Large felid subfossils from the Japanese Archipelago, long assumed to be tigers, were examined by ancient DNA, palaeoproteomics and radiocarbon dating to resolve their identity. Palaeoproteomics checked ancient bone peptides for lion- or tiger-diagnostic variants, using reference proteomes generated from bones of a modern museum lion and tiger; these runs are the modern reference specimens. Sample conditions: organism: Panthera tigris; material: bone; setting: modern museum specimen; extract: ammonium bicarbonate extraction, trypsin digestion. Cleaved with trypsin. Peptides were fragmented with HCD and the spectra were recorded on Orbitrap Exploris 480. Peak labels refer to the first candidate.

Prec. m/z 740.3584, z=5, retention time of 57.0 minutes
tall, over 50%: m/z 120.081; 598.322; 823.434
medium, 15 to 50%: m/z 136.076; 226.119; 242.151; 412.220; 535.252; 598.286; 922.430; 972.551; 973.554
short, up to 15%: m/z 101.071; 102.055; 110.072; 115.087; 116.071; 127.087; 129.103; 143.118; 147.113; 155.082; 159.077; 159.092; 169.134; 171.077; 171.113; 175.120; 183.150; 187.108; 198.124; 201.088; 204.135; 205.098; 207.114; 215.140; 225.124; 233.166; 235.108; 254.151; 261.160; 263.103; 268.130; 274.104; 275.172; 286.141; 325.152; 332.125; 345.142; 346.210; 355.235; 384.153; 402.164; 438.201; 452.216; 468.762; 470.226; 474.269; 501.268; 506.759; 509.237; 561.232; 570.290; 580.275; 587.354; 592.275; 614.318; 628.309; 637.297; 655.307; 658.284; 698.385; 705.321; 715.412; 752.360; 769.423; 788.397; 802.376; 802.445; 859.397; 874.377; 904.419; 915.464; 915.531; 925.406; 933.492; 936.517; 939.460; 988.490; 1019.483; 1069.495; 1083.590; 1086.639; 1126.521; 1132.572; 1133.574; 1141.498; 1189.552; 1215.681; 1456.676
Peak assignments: Imm-Q 101.07, Imm-E 102.06, Imm-F 120.08, internal GP-CO 127.09, y1-H2O 129.10, y1 147.11, internal GP 155.08, b2 159.08, internal P[Oxidation]G 171.08, internal PQ-CO 198.12, internal GF 205.10, internal FS-CO 207.11, internal PQ 226.12, internal FL-CO 233.17, internal FS 235.11, internal GPV 254.15, internal FL 261.16, internal FD 263.10, internal GPP[Oxidation] 268.13, b3 274.10, internal GPP[Oxidation]G 325.15, b4 345.14, b5-H2O 384.15, b5 402.16, y7^2+ 412.22, internal P[Oxidation]GPP[Oxidation]G 438.20, internal PPQE 452.22, y8^2+ 468.76, y4 501.27, internal P[Oxidation]GPPSG 509.24, internal PP[Oxidation]GPP[Oxidation]G 535.25, internal PSGGFD 561.23, a7 570.29, b7-H2O 580.28, b7 598.29, y5 598.32, b8-H2O 637.30, b8 655.31, b9 752.36, y7 823.43, b11-H2O 904.42, b11 922.43, y8 936.52, y17^2+ 939.46, b12 1019.48, y9 1083.59, b14 1189.55, b17 1456.68
Top hit: TGDAGPVGPP[Oxidation]GPP[Oxidation]GPP[Oxidation]GPP[Oxidation]GPPSGGFDFSFLPQPPQEK, outside chance
Neutral mass: 3696.756 Da